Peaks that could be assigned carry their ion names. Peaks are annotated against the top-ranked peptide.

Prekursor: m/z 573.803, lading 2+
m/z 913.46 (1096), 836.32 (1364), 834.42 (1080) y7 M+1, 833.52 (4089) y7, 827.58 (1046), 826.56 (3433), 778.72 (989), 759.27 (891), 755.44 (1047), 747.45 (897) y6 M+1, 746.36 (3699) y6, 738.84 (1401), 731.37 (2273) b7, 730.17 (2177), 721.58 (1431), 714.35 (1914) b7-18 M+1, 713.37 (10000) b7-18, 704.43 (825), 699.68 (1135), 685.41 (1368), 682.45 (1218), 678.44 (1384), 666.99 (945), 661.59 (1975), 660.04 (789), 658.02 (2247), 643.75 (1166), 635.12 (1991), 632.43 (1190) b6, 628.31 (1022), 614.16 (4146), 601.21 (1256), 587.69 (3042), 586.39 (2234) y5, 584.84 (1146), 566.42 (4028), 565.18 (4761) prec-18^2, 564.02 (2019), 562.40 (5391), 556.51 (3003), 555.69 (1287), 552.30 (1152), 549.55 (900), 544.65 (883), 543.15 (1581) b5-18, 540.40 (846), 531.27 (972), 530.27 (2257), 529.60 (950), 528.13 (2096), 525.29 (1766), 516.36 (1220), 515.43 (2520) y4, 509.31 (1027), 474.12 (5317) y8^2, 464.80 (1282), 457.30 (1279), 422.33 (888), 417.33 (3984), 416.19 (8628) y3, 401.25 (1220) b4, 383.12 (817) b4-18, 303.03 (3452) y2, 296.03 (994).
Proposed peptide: EALSC(+57.02)AVLQR (confidence 99%)
Mods: carbamidomethylation on C5
Chemical formula: C47H83N15O16S
Theoretical neutral mass: 1145.5863 Da

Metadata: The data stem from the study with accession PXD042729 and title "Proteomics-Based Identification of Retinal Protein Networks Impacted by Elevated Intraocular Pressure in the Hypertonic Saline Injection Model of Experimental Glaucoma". In terms of species, the sample is from Rattus norvegicus. Recorded for this sample: strain: Brown Norway; material: retina. Protease for the digest: trypsin. Spectra were acquired on LTQ Orbitrap Velos. Fragments were measured at unit resolution, so match them within 0.5 m/z.